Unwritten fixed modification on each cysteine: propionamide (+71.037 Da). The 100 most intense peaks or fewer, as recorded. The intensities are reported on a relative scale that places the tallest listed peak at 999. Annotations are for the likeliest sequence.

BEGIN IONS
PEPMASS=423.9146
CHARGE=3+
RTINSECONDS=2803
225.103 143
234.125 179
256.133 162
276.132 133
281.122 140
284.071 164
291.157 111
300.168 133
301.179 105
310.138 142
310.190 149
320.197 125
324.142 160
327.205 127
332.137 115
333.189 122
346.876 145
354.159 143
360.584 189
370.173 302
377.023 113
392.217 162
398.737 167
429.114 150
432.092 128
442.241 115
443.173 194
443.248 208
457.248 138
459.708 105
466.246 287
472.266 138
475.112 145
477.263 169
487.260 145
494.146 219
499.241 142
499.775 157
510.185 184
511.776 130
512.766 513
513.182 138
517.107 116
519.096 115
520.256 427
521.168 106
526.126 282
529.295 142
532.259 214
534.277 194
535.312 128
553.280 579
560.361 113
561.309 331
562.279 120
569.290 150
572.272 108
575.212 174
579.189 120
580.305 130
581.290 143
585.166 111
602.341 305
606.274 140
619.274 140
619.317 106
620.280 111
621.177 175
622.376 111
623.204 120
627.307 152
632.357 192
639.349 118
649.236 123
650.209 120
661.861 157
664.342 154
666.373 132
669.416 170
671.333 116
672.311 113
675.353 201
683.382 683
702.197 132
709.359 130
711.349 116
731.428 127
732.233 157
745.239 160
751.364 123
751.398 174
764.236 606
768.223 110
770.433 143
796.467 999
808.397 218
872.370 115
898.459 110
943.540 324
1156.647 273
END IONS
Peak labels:
m/z 796.47: y7
m/z 683.38: y6
m/z 553.28: y5-NH3
m/z 943.54: y8
m/z 1156.65: y10
m/z 398.74: y7²⁺
m/z 529.30: y9²⁺
m/z 457.25: b4-NH3
m/z 472.27: y8²⁺
m/z 327.21: b3
m/z 333.19: y6-H2O²⁺
m/z 442.24: y4
Top hit: IVNFLLQHSAK, very strong, 99%
Modified residues: none | Formula: C59H96N16O15 | Theoretical neutral mass: 1268.7241 Da | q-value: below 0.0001 | Source protein: Ankyrin-3 (ANK3, Q12955) | Location: 745-755 | Neutral mass: 1268.722 Da

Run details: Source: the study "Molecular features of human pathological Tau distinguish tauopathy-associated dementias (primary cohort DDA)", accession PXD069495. The biological material was derived from Homo sapiens. The sample: material: cerebral cortex; clinical group: Alzheimer disease; extract: sarkosyl-insoluble fraction. Proteins were subjected to digestion with trypsin. Spectra from timsTOF Pro.